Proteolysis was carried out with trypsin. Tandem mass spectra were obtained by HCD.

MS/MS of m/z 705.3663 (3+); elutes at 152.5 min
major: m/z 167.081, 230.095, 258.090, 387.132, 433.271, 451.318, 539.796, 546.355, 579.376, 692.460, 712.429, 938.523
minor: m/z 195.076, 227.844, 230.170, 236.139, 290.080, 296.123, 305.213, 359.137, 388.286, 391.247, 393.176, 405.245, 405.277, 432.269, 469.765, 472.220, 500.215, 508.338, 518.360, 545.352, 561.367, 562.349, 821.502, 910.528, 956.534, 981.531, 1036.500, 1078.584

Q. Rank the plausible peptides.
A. {"(+304.21)-QLPS(+79.97)PEPC(+57.02)EIQK(+304.21)": "99%"}

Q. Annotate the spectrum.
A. 451.318 y1, 579.376 y2, 692.460 y3, 821.502 y4, 981.531 y5, 1078.584 y6, 539.796 y6 2+, 433.271 b1, 546.355 b2, 1036.500 b6, 561.367 y2-H2O, 562.349 y2-NH3, 712.429 b4-H3PO4, 938.523 b6-H3PO4, 405.277 a1, 518.360 a2, 230.095 internal PC(+57.02)-CO, 258.090 internal PC(+57.02), 290.080 internal C(+57.02)E, 387.132 internal EPC(+57.02), 500.215 internal PC(+57.02)EI, 305.213 whole tag

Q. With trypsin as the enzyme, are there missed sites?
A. No missed sites.

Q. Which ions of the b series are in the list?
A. b1, b2 and b6.